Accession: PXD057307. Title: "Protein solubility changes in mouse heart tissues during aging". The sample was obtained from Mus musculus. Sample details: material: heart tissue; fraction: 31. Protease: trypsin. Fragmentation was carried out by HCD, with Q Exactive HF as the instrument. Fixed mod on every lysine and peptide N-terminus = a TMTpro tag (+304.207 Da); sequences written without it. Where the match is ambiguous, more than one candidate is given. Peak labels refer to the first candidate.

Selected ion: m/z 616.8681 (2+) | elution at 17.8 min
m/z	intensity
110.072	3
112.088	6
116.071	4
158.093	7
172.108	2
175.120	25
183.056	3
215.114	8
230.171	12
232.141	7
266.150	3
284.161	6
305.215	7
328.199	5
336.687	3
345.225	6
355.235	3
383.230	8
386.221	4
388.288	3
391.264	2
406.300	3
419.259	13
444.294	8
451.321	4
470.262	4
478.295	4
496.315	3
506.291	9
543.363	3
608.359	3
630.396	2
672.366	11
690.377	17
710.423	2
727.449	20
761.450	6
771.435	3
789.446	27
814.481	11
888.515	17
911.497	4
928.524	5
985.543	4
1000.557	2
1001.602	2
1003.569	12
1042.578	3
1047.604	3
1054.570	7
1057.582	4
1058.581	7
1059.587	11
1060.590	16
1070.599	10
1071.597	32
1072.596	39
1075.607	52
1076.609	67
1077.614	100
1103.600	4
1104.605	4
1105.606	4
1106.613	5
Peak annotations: 175.120 y1 +R; 232.141 y2 +G; 345.225 y3 +I; 444.294 y4 +V; 543.363 y5 +V; 630.396 y6 +S; 727.449 y7 +P; 814.481 y8 +S; 419.259 b1 +N; 506.291 b2 +S; 690.377 b4 +PS; 789.446 b5 +V; 888.515 b6 +V; 1001.602 b7 +I; 158.093 y1-17; 215.114 y2-17; 328.199 y3-17; 710.423 y7-17; 672.366 b4-18; 771.435 b5-18; 391.264 a1; 478.295 a2; 761.450 a5; 608.359 precursor-17^2; 266.150 int PSV-18; 284.161 int PSV; 383.230 int PSVV; 496.315 int PSVVI; 112.088 imm. R-17; 305.215 cleaved tag
Candidates, best first:
  NSPSVVIGR [99%]
Error: +0.6 ppm; Bond coverage: 8 of 8; Protein: Lipoyl amidotransferase LIPT1, mitochondrial (Lipt1, Q8VCM4); Position in protein: 68-76; Order not fixed by the main ion series: none